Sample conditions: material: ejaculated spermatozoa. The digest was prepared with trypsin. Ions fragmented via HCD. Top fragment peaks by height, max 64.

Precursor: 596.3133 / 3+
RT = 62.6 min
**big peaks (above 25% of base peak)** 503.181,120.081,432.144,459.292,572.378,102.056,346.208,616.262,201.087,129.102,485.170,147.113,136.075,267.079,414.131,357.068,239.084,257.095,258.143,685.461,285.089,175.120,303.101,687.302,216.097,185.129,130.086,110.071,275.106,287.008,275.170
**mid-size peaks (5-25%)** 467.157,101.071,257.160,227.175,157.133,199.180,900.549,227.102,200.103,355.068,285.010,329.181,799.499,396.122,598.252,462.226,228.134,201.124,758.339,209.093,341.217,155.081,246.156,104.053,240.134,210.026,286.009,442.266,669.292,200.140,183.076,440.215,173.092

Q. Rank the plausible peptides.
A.
1) (+42.01)-EMEALAAETNLLLAQK 99%

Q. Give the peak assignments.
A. {"Q immonium": 101.07, "E immonium": 102.06, "M immonium": 104.05, "y1-H2O+": 129.10, "y1-NH3+": 130.09, "y1+": 147.11, "internal AL-CO": 157.13, "internal EA-CO": 173.09, "internal EA-H2O": 183.08, "internal AL": 185.13, "internal LL-CO": 199.18, "internal AQ": 200.10, "internal NL-CO": 200.14, "internal EA": 201.09, "internal TN": 216.10, "internal LL": 227.18, "internal NL": 228.13, "y2-H2O+": 257.16, "y2-NH3+": 258.14, "a2+": 275.11, "y2+": 275.17, "b2-H2O+": 285.09, "b2+": 303.10, "y3-NH3+": 329.18, "internal NLL": 341.22, "y3+": 346.21, "b3-H2O+": 414.13, "b3+": 432.14, "y4-NH3+": 442.27, "y4+": 459.29, "b4-H2O+": 485.17, "b4+": 503.18, "y5+": 572.38, "b5-H2O+": 598.25, "b5+": 616.26, "b6-H2O+": 669.29, "y6+": 685.46, "b6+": 687.30, "b7+": 758.34, "y7+": 799.50, "y8+": 900.55}